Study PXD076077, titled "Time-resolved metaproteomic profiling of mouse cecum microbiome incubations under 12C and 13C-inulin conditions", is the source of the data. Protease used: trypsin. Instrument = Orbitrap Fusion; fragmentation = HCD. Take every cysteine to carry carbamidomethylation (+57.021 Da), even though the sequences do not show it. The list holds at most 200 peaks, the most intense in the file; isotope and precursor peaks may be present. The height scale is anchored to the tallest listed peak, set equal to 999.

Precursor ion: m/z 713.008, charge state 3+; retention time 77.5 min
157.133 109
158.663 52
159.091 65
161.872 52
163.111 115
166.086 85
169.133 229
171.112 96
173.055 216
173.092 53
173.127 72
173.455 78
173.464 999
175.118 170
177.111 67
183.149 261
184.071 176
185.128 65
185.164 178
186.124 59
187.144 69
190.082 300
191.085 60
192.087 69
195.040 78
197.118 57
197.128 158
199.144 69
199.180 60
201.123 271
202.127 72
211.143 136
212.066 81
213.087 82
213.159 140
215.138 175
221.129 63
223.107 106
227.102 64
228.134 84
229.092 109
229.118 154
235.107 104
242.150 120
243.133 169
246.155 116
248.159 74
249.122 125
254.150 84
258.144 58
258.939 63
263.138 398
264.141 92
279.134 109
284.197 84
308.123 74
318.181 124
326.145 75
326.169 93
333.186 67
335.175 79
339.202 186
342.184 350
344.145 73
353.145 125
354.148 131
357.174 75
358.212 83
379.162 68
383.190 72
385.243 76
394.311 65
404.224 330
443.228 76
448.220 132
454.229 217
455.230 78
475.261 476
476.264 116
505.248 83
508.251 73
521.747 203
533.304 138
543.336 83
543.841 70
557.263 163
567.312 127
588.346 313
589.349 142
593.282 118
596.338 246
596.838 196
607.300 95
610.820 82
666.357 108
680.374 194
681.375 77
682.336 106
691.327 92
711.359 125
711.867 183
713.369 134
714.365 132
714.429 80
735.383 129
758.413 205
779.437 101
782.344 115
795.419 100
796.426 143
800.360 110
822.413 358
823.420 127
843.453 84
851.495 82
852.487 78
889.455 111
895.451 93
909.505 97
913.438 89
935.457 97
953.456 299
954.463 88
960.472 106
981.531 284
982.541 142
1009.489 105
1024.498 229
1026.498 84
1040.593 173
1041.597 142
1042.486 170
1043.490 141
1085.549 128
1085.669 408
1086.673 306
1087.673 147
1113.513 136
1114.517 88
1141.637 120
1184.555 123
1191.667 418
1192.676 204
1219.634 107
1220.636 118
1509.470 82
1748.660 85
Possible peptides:
1. MPDLNAASLEAAMSM(ox)IAGTAR (high)
Chemical formula: C87H149N25O31S3
Explained intensity: 22%
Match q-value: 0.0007
Observed mass: 2136.002 Da
Order not fixed by the main ion series: M1-S8, G18-T19
Peaks accounted for: y1 at 175.118 | y2 at 246.155 | y4 at 404.224 | y5 at 475.261 | y6 at 588.346 | y7 at 735.383 | y8 at 822.413 | y9 at 953.456 | y10 at 1024.498 | b8 at 800.360 | b9 at 913.438 | b10 at 1042.486 | b11 at 1113.513 | b12 at 1184.555 | y8-CH4SO at 758.413 | y9-CH4SO at 889.455 | b8-H2O at 782.344 | int. IAG at 242.150 | int. PDL at 326.169 | y5 isotope at 476.264 | y6 isotope at 589.349 | y8 isotope at 823.420 | y9 isotope at 954.463 | b10 isotope at 1043.490 | b11 isotope at 1114.517